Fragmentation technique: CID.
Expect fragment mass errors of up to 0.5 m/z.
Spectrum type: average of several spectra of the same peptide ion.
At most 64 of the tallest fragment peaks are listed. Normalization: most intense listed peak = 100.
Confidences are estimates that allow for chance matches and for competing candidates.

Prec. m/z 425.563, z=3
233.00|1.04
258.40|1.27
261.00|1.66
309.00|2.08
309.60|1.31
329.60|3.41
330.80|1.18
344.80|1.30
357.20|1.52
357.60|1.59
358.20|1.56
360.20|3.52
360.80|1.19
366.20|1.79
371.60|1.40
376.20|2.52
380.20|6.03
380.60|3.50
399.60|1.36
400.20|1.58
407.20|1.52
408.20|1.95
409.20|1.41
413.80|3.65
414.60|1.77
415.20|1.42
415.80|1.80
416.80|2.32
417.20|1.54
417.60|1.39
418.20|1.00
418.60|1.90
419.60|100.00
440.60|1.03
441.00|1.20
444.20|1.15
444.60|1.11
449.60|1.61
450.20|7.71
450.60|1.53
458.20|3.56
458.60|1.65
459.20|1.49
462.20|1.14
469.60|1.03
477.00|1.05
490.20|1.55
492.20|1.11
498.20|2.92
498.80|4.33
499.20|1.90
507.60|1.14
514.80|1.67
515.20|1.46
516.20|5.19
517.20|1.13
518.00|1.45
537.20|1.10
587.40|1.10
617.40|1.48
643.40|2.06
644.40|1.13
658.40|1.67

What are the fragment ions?
360.20 -> y3, 516.20 -> y5, 450.20 -> y9++, 376.20 -> b3, 329.60 -> b6++, 380.20 -> b7++, 458.20 -> b9++, 498.20 -> y5-H2O, 419.60 -> parent-H2O+++, 517.20 -> y5 M+1

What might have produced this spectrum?
- LFDPNATGVVNK	99%

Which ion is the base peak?
The peak at m/z 419.60 is parent-H2O+++: the whole peptide after loss of water.

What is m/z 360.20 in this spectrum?
m/z 360.20 is y3: the last 3 residues (VNK), charge 1+.

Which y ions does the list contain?
y3, y5 and y9.

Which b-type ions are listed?
b3, b6, b7 and b9.